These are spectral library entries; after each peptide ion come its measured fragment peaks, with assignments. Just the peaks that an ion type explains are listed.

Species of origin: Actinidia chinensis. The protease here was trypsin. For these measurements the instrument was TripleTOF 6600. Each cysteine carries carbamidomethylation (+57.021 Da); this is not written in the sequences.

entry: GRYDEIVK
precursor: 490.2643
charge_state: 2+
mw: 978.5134
m/z,int,ion
129.102,211,y1-H2O+
130.086,155,y1-NH3+
136.075,38,immonium Y
147.114,365,y1+
197.104,22,b2-NH3+
214.128,16,b2+
228.169,32,y2-H2O+
246.183,134,y2+
311.138,16,b5++
359.269,43,y3+
383.701,38,y6++
481.753,22,parent-NH3++
488.309,119,y4+
492.221,248,b4+
603.341,54,y5+
621.264,611,b5+
706.350,81,a6+
734.347,1000,b6+
766.404,86,y6+
833.416,954,b7+
$$$$
Estimated confidence: 0.99

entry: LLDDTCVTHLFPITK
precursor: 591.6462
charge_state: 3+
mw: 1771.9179
m/z,int,ion
129.101,20,y1-H2O+
199.180,233,a2+
215.138,12,internal-IT
227.175,130,b2+
248.163,36,y2+
342.207,14,b3+
458.301,83,y4+
605.358,20,y5+
718.463,16,y6+
773.883,1000,y13++
821.927,16,y14-NH3++
830.428,198,y14++
855.505,40,y7+
956.541,44,y8+
1316.700,28,y11+
1431.734,28,y12+
$$$$
Estimated confidence: 0.99

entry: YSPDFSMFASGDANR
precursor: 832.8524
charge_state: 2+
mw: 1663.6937
m/z,int,ion
120.079,160,immonium F
337.143,80,y7-NH3++
360.203,199,y3+
532.244,199,y5+
619.278,359,y6+
690.320,718,y7+
707.810,1000,y13++
823.858,160,parent-H2O++
837.391,877,y8+
968.425,199,y9+
1055.449,692,y10+
1202.524,239,y11+
1317.560,80,y12+
1414.621,279,y13+
$$$$
Estimated confidence: 0.99

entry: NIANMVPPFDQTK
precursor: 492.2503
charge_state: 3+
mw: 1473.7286
m/z,int,ion
104.052,44,immonium M
120.081,44,immonium F
200.137,22,a2+
376.214,41,y3+
413.214,133,b4+
416.716,427,y7++
527.226,55,b5-NH3+
544.257,530,b5+
626.289,78,b6-NH3+
638.313,66,y5+
643.324,159,b6+
735.368,381,y6+
832.423,1000,y7+
931.503,22,y8+
$$$$
Estimated confidence: 0.99